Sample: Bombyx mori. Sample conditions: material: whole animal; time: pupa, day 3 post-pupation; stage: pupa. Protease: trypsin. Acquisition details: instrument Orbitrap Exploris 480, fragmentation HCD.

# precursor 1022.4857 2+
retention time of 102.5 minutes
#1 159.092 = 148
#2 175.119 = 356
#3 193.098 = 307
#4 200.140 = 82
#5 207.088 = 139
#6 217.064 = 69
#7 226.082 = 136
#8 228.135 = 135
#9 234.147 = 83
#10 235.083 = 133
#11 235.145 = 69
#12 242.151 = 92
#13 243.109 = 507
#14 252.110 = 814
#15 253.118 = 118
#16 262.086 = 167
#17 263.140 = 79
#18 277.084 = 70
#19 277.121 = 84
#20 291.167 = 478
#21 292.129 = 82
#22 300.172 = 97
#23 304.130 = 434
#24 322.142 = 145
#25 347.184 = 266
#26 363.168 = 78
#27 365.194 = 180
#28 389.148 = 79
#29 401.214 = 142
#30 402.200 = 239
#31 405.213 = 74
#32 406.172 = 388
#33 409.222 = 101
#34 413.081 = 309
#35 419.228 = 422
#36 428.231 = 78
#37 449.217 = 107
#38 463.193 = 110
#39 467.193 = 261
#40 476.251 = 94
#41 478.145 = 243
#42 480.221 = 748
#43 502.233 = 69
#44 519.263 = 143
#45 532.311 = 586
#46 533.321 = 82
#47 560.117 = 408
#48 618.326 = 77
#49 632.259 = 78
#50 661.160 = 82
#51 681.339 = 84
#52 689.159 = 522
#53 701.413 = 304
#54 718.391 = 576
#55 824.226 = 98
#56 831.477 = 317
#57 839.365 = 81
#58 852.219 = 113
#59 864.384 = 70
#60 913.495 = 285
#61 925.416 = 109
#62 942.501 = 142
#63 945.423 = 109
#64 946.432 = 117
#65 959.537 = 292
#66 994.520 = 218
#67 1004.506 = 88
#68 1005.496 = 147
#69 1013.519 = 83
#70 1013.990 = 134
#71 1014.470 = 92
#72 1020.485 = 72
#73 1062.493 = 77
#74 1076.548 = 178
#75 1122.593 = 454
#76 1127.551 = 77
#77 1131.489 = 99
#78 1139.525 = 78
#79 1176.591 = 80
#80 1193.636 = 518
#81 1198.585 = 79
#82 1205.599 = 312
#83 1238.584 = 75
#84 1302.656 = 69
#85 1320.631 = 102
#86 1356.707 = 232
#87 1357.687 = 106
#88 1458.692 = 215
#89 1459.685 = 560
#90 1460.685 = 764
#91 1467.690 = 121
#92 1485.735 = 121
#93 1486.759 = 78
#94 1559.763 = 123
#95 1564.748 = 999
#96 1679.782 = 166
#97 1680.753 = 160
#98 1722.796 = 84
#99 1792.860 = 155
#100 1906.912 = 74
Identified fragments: {"y1 +R": 175.119, "y5": 701.413, "y7 +PD": 913.495, "y8 +Y": 1076.548, "y9 +E": 1205.599, "y10 +D": 1320.631, "y11 +F": 1467.690, "y12 +P": 1564.748, "y13 +D": 1679.782, "y14 +L": 1792.860, "y15 +N": 1906.912, "b2 +HN": 252.110, "b3 +L": 365.194, "b4 +D": 480.221, "b7 +PFD": 839.365, "b9 +EY": 1131.489, "b2-NH3": 235.083, "b3-H2O": 347.184, "b4-NH3": 463.193, "imm W": 159.092}
Peptide call: HNLDPFDEYPDQVLWR 99%
Precursor error: +4.0 ppm
Explained intensity: 28%
Bond coverage: 11 of 15